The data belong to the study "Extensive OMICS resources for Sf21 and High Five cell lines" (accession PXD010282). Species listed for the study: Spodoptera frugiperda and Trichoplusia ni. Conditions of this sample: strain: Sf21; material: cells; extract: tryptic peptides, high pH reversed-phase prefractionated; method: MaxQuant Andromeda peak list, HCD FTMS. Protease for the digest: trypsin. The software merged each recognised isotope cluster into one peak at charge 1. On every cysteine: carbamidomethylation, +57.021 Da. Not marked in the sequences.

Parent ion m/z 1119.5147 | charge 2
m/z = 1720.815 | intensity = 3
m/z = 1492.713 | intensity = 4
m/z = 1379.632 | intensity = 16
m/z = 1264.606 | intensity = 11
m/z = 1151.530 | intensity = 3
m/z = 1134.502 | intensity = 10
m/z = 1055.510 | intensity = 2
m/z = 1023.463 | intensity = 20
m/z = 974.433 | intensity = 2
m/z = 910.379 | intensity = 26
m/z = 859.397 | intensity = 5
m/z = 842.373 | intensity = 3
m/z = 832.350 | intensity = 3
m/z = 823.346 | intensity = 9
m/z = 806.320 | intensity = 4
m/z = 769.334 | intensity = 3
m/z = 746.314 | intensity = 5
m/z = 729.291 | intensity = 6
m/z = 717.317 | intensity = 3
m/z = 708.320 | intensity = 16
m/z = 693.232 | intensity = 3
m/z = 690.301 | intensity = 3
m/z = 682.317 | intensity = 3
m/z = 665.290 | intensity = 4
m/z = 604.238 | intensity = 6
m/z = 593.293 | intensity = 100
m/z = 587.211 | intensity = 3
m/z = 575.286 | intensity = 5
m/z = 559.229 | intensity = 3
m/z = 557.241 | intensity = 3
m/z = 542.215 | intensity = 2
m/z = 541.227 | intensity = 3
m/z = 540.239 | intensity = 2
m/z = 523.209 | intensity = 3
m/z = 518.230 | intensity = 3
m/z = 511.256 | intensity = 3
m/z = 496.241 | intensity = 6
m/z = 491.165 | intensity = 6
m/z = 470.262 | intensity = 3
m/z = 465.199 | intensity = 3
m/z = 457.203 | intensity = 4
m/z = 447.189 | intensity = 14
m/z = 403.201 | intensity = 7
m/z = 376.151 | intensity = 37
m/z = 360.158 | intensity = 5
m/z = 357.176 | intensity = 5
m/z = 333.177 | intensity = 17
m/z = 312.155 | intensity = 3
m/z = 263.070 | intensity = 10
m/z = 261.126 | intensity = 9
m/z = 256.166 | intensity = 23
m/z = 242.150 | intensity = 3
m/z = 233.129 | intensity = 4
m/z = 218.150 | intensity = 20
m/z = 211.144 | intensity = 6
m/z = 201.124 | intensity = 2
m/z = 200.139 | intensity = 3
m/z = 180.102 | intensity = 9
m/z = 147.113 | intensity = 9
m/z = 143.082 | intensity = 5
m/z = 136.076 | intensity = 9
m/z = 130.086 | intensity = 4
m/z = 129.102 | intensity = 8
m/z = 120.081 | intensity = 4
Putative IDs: {"AALM[Oxidation]DGGNIDLQLSDDPYDAK": "very strong, 99%"}
Modified residues: oxidation on M4
Molecular formula: C94H148N24O37S
Share of listed intensity explained: 83%
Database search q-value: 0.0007
Neutral mass: 2237.015 Da
Marked peaks: 147.113 y1, 218.150 y2, 333.177 y3, 496.241 y4, 593.293 y5, 708.320 y6, 823.346 y7, 910.379 y8, 1023.463 y9, 1151.530 y10, 1264.606 y11, 1379.632 y12, 1492.713 y13, 1720.815 y16, 143.082 b2, 256.166 b3, 403.201 b4, 518.230 b5, 746.314 b8, 859.397 b9, 974.433 b10, 129.102 y1-H2O, 130.086 y1-NH3, 200.139 y2-H2O, 201.124 y2-NH3, 575.286 y5-H2O, 806.320 y7-NH3, 1134.502 y10-NH3, 557.241 b6-H2O, 682.317 b8-CH4SO, 729.291 b8-NH3, 842.373 b9-NH3, 242.150 internal LQ, 261.126 internal LM[Oxidation], 263.070 internal M[Oxidation]D, 357.176 internal DLQ, 376.151 internal LM[Oxidation]D, 447.189 internal ALM[Oxidation]D, 470.262 internal IDLQ, 136.076 imm(Y)